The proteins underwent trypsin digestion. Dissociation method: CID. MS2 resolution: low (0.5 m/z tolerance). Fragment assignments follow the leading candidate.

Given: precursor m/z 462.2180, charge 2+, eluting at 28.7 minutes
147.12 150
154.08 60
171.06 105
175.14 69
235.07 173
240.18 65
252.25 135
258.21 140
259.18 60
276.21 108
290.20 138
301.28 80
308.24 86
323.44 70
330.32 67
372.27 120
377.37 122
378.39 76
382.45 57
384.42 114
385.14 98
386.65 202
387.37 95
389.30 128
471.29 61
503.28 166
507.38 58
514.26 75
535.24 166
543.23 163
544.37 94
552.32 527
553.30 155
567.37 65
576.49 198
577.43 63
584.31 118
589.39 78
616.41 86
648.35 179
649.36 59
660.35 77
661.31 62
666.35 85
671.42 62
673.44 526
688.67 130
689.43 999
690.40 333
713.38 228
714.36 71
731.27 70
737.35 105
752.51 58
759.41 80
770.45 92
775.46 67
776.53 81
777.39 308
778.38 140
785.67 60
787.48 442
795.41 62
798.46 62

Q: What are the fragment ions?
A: 147.12 -> y1 +K | 276.21 -> y2 +E | 389.30 -> y3 +L | 552.32 -> y4 +Y | 689.43 -> y5 +H | 235.07 -> b2 +SM[Oxidation] | 535.24 -> b4 +HY | 648.35 -> b5 +L | 777.39 -> b6 +E | 258.21 -> y2-H2O | 671.42 -> y5-H2O | 759.41 -> b6-H2O | 372.27 -> b3 or y3-NH3 | 553.30 -> y4 iso1 | 649.36 -> b5 iso1 | 690.40 -> y5 iso1 | 778.38 -> b6 iso1

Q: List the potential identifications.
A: SM[Oxidation]HYLEK
Chance of being right: 99%